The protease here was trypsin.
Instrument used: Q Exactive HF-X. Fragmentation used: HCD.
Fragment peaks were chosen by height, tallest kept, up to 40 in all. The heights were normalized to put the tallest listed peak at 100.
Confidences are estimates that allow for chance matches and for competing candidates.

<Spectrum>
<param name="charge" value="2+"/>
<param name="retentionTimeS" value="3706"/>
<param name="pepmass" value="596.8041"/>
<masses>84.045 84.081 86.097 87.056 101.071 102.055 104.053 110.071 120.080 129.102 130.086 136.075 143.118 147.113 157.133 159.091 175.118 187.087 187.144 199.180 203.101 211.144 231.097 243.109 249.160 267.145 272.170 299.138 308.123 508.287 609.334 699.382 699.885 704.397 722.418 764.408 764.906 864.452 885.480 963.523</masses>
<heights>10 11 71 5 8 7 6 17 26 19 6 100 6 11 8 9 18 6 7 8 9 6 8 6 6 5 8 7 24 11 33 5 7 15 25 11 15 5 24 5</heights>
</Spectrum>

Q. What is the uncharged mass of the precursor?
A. 1191.594 Da; that is (m/z − 1.00728) times 2.

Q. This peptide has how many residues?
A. Peptide length = 10 residues.

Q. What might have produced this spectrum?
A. {"SGYYITGLYR": 0.99}

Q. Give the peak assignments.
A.
y1	175.118
y4	508.287
y5	609.334
y6	722.418
y7	885.480
b3	308.123
immonium L/I	86.097
immonium Y	136.075

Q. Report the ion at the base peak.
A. The m/z 136.075 peak is immonium Y, meaning the immonium ion of tyrosine.

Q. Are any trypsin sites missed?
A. Count: 0.

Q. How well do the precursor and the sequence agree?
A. That is an error of +1.0 ppm, since the calculated m/z is 596.8035.

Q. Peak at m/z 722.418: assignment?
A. The m/z 722.418 peak is y6, meaning the last 6 residues (ITGLYR), charge 1+.